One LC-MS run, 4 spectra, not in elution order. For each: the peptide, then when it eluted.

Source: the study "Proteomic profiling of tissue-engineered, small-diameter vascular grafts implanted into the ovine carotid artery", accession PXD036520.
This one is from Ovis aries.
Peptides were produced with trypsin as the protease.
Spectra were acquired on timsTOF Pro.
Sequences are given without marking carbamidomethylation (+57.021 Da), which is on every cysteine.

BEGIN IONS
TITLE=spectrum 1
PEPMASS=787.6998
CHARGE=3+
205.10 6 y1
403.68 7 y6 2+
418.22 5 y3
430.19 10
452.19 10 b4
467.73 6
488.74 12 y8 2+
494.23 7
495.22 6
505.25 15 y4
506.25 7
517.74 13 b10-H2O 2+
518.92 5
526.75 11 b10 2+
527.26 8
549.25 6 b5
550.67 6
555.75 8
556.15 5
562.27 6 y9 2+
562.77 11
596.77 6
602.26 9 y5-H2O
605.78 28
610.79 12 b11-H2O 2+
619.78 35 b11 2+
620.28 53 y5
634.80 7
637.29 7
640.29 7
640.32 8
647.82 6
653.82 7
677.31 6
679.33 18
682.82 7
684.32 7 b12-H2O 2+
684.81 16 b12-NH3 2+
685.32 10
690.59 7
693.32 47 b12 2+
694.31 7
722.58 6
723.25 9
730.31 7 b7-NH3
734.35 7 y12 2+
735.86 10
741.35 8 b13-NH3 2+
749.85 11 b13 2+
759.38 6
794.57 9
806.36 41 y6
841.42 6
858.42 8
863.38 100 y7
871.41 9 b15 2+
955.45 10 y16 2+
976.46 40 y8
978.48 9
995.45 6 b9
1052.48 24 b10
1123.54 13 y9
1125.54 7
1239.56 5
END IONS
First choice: QGHEPPTFTGWFLGWDSGRW, 99%
Elution time: 50.1 minutes

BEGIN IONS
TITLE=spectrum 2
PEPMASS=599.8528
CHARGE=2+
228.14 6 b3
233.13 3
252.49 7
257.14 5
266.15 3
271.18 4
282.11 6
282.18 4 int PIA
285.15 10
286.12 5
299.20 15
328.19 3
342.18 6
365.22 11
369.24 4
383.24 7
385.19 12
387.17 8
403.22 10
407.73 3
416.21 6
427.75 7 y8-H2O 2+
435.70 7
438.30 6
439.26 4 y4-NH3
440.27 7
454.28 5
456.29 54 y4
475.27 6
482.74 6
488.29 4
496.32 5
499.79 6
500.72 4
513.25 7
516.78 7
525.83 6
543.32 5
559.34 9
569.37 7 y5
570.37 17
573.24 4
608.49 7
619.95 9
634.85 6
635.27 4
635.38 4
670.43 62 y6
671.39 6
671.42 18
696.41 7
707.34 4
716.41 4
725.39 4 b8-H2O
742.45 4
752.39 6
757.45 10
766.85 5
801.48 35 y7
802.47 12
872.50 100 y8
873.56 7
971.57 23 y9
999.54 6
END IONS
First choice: GGIVAMTLPIAR, 99%
Elution time: 40.1 minutes

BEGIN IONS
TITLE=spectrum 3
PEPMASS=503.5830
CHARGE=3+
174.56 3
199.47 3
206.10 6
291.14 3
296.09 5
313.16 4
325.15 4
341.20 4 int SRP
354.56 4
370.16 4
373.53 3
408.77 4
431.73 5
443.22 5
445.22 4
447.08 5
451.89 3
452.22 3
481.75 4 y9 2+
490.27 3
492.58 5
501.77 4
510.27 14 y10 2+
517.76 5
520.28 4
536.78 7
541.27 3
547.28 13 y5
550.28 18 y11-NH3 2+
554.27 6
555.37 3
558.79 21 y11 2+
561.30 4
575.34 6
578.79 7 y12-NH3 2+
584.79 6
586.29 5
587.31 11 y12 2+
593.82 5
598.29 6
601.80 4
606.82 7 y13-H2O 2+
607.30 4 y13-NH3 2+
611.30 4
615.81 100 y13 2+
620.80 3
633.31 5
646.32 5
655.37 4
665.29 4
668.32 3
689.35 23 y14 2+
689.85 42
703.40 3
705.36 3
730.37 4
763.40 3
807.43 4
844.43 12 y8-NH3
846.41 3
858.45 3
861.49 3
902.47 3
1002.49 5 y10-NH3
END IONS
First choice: MFGGPGTASRPSSTR, 99%
Elution time: 10.6 minutes

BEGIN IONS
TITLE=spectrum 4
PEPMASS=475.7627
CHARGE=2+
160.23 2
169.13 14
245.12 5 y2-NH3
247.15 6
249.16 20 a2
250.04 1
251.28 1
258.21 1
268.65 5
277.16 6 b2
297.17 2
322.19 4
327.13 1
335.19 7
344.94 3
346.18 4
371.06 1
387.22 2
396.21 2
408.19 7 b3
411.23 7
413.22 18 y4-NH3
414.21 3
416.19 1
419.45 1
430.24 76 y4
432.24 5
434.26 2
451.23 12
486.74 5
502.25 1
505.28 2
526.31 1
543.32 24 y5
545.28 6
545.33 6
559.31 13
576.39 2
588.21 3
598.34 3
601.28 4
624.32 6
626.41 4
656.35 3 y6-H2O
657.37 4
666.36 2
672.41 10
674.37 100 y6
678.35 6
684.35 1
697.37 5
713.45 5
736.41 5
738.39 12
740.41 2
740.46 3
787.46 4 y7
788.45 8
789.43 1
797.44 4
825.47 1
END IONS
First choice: YIMIPASR, 98%
Elution time: 22.7 minutes